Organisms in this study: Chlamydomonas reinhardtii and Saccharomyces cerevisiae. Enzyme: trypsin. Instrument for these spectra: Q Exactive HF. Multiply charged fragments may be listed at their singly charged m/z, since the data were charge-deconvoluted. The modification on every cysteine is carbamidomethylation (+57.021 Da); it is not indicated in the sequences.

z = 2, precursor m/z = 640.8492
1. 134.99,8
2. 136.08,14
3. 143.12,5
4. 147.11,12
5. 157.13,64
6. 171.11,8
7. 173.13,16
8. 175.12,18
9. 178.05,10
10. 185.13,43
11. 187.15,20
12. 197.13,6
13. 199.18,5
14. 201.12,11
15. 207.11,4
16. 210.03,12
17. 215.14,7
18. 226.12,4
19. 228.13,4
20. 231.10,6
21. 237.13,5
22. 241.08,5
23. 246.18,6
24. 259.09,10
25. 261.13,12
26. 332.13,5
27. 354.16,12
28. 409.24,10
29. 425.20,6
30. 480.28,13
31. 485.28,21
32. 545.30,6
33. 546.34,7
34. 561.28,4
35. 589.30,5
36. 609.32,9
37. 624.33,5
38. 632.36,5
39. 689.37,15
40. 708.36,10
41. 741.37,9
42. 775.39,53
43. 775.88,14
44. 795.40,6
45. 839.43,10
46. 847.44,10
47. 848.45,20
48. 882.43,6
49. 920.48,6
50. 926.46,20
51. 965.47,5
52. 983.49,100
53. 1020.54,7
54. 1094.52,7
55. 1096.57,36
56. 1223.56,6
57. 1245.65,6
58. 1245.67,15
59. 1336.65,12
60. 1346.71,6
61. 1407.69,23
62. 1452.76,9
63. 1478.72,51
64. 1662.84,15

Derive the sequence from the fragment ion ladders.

Since the precursor at m/z 640.8492 has charge 2+, its neutral mass is 1279.684 Da.

y ions read from the C-terminal end; the starting point is water plus a proton (19.018):
y1 147.11: +128.09 = K
y2 246.18: +99.07 = V
y3 409.24: +163.06 = Y
y4 480.28: +71.04 = A
y5 609.32: +129.04 = E
y7 839.43: +230.11 = a gap consistent with E + T, or M + V
y8 926.46: +87.03 = S
y9 983.49: +57.03 = G
y10 1096.57: +113.08 = L/I
Step from the final y ion to the whole peptide (MH+): 184.12 = a gap consistent with A + L/I

Putting the steps together: (184.12 Da)LGS(230.11 Da)EAYVK. This is not a full sequence. L stands for leucine or isoleucine, which have the same mass.

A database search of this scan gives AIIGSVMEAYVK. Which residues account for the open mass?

AI weighs 184.121, for the gap of 184.12.
VM weighs 230.109, for the gap of 230.11.
Its calculated mass is 1279.685 Da, and the precursor gives 1279.684.

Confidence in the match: confident, 99%
Assigned peaks: 136.08 = Y immonium, 147.11 = y1, 157.13 = a2, 185.13 = b2, 246.18 = y2, 332.13 = MEA internal, 409.24 = y3, 480.28 = y4, 609.32 = y5, 839.43 = y7, 926.46 = y8, 965.47 = y9-H2O, 983.49 = y9, 1096.57 = y10